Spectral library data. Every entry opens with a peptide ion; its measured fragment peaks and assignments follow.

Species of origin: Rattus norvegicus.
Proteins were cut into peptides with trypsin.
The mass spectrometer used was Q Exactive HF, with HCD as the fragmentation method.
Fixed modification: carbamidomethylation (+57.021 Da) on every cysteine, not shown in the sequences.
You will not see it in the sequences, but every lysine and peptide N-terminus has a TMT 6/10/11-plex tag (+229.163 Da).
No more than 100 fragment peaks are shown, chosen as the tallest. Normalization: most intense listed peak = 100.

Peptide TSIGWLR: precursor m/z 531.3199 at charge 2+
-----
101.072;11
102.056;17
110.072;100
112.088;10 (imm(R-NH3))
115.087;6
116.071;7
120.081;59
136.076;88
153.102;8
156.077;8
158.093;18 (y1-NH3)
159.076;11
159.092;38 (imm(W))
162.091;10
175.119;93 (y1)
176.159;6
201.105;8
216.098;10
216.863;7
216.889;11
229.100;8
230.171;83 (whole tag)
235.145;6
248.182;35
271.177;14 (y2-NH3)
275.175;8
284.178;7
303.223;9 (a1)
313.149;9
315.740;8
319.695;11
331.219;11 (b1)
343.255;15
351.229;6
351.732;61
359.213;21
369.729;6
374.216;8
374.264;10
376.276;69
409.233;8
414.292;6
418.251;9 (b2)
430.293;7
433.225;7
447.316;10
456.268;24
458.295;7
460.283;11
460.783;17
471.316;8
487.266;9
489.373;9
491.309;6
503.331;8
505.318;6
509.306;8
513.329;6 (b3-H2O)
517.316;12
522.318;12 (prec-H2O 2+)
522.810;6 (prec-NH3 2+)
537.327;29
538.323;6
539.343;19
545.323;6
547.279;17
548.321;6
588.352;33 (b4)
604.376;9
621.356;6
630.411;10
636.397;8
640.384;6
641.377;6
647.341;6
667.318;7
678.321;7
695.386;6
696.339;13
700.392;7
718.477;7
718.976;8
719.454;6
728.389;12
731.421;10 (y6)
733.409;6
746.434;20
747.427;10
774.435;31 (b5)
782.387;7
795.415;13
832.467;8
833.441;6
846.475;6
861.417;6
887.514;10 (b6)
891.594;14
903.508;18
904.510;32
906.520;29
-----
Match confidence: fairly high

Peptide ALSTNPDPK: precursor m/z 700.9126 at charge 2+
-----
103.162;2
110.072;2
175.118;1
176.159;1
217.269;1
217.287;1
230.170;18 (whole tag)
238.119;1
248.182;3
273.212;3 (a1)
301.207;9 (b1)
374.224;1
376.276;6 (y1)
386.297;1 (a2)
387.254;1
414.292;8 (b2)
458.765;1
463.308;1
472.329;4
473.329;100 (y2)
487.311;2
501.324;7 (b3)
536.791;1
537.290;2
571.336;1
584.359;1 (b4-H2O)
600.395;3
602.376;4 (b4)
615.368;8
617.422;2
623.357;1
629.346;1
635.871;1
636.374;4
647.401;1
668.370;7
672.372;3
678.893;1
679.420;1
679.680;1
685.409;8 (y4)
688.416;2 (a5)
689.409;2
691.381;1
691.904;4 (prec-H2O 2+)
692.405;6 (prec-NH3 2+)
694.713;2
695.049;1
695.379;1
698.407;1 (b5-H2O)
716.416;12 (b5)
786.456;9
787.470;2
799.449;2 (y5)
813.471;2 (b6)
826.453;1
897.491;2
900.498;2 (y6)
910.490;1 (b7-H2O)
911.477;2 (b7-NH3)
927.488;2
928.495;51 (b7)
987.531;3 (y7)
1010.572;1
1100.614;2 (y8)
1171.653;2
1226.666;1
1242.689;4
1243.691;6
-----
Match confidence: high

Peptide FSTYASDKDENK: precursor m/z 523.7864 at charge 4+
-----
101.071;7
102.055;10 (imm(E))
110.072;49
120.081;13 (imm(F))
136.076;100 (imm(Y))
158.092;6
173.149;4
175.119;31
176.159;5
218.358;4
218.384;11
230.171;82 (whole tag)
248.181;41
263.107;10
313.243;5
329.237;5
330.269;5
343.255;5
358.229;4
376.276;72 (y1)
377.232;4 (b1)
377.285;9
386.261;5
431.292;5
431.749;8
432.288;6
433.299;9
457.293;6
459.315;57
463.305;6
464.268;14 (b2)
466.787;71
473.290;8 (y2-NH3)
473.332;5
477.319;7
487.312;4
489.361;13
490.319;30 (y2)
491.316;8
492.314;4
505.315;7
506.309;7
508.293;4
509.303;7
515.795;5
521.296;4
529.313;4
537.319;9 (a3)
546.327;19 (y5 2+)
547.311;22 (b3-H2O)
561.344;6
565.319;62 (b3)
588.326;4
600.359;5
601.348;8 (y3-H2O)
602.338;7 (y3-NH3)
603.841;17 (y6 2+)
605.840;8
606.352;4
618.396;6
619.365;11 (y3)
630.353;4
636.394;46
638.349;4 (y7-H2O 2+)
641.334;4
642.395;5
643.378;7
646.346;4
647.358;49 (y7 2+)
654.829;5
660.893;6
661.393;7
669.897;8
670.389;6
673.870;9 (y8-H2O 2+)
675.354;8 (SDKD internal)
682.877;28 (y8 2+)
697.880;4
700.390;8 (a4)
705.418;12
705.915;39
706.415;41
706.919;41
708.404;8
710.368;6 (b4-H2O)
714.409;4
728.379;42 (b4)
734.396;10 (y4)
737.382;7 (b9 2+)
746.389;4
764.398;4 (y9 2+)
772.435;7
775.431;7
777.436;6
785.445;7
799.426;9 (b5)
804.400;4
888.493;11
890.501;9
891.488;8
-----
Match confidence: high